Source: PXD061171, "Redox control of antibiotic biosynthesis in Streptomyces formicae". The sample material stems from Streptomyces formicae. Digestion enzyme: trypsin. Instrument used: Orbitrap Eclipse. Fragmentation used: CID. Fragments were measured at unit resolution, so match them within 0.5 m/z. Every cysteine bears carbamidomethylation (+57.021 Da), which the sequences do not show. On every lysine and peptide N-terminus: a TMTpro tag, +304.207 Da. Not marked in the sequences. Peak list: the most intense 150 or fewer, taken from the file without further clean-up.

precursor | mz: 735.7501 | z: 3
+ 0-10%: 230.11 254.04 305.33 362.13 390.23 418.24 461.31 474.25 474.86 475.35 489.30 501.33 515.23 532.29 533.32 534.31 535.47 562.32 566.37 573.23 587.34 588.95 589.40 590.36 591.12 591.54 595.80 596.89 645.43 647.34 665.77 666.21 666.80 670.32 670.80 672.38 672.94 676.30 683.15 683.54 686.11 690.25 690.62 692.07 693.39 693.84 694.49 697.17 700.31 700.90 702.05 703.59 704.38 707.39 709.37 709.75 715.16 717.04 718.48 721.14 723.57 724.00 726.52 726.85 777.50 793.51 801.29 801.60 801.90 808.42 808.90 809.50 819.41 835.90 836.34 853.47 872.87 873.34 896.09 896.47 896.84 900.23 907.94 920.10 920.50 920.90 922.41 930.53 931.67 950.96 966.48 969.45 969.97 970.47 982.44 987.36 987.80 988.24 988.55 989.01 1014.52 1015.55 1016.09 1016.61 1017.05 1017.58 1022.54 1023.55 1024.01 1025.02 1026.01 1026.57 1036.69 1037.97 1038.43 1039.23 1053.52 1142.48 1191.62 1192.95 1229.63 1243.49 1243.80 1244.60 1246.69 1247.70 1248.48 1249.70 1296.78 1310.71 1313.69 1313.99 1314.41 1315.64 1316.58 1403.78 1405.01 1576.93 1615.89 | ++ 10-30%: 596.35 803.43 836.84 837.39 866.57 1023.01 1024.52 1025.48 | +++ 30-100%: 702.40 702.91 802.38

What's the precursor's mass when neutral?
Neutral mass: 2204.228 Da; formula: (m/z − 1.00728) × 3.

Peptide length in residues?
It has 15 residues.

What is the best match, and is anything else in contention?
1. GVEPDPDAVKDTVVR: very high

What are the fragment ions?
461.31 b2
474.25 y4
590.36 b3
596.35 y8 2+
702.40 y10 2+
802.38 b5
803.43 b5 isotope
808.42 y12 2+
866.57 b11 2+
1014.52 b7
1015.55 b7 isotope
1016.09 b14 2+
1403.78 y10

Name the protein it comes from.
Helicase-like (KY5_6034, A0A291QHH6), residues 350 to 364.

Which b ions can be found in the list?
b2, b3, b5, b7, b11 and b14.

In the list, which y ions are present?
y4, y8, y10 and y12.